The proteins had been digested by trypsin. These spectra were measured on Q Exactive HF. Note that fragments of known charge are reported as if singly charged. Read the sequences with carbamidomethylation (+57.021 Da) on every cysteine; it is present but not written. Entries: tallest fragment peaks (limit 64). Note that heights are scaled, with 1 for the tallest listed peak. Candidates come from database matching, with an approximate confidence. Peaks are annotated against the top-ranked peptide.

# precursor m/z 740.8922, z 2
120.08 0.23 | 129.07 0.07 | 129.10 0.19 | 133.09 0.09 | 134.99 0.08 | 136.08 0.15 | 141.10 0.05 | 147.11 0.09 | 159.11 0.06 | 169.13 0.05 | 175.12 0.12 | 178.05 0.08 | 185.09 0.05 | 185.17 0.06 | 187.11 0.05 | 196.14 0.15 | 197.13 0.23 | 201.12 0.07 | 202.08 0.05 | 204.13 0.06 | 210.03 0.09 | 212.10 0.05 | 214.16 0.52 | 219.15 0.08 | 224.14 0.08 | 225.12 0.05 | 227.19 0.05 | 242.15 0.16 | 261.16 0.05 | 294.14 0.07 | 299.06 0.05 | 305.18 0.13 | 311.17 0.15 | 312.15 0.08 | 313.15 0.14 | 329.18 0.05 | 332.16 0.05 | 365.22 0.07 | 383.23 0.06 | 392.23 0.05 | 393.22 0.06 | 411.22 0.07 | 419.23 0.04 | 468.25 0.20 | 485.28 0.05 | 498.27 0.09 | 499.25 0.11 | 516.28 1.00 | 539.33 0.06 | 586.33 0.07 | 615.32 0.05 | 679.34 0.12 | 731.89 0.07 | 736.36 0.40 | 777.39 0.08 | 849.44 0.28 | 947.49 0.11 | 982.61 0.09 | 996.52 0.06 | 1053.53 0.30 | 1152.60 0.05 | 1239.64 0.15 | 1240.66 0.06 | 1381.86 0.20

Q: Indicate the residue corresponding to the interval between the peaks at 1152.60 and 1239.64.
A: A gap of 87.04 fits serine (S), residue mass 87.03.

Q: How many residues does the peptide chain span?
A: Peptide length = 14 residues.

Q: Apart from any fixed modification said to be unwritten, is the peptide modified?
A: The answer is no.

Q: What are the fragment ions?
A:
  147.11 y1
  204.13 y2
  305.18 y3
  419.23 y4
  516.28 y5
  679.34 y6
  736.36 y7
  849.44 y8
  996.52 y9
  1053.53 y10
  1152.60 y11
  1239.64 y12
  242.15 b2
  329.18 b3
  129.10 y1-H2O
  187.11 y2-NH3
  498.27 y5-H2O
  499.25 y5-NH3
  224.14 b2-H2O
  225.12 b2-NH3
  311.17 b3-H2O
  312.15 b3-NH3
  411.22 b4-NH3
  468.25 b5-NH3
  947.49 b9-H2O
  214.16 a2
  731.89 prec-H2O 2+
  201.12 int(IS)
  212.10 int(PN)
  261.16 int(FI)
  313.15 int(PNT)
  120.08 imm. F
  136.08 imm. Y

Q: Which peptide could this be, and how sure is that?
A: QISVGFIGYPNTGK
Certainty: near certain, 99%

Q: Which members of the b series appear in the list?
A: b2 and b3.

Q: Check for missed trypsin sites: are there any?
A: Missed sites: 0.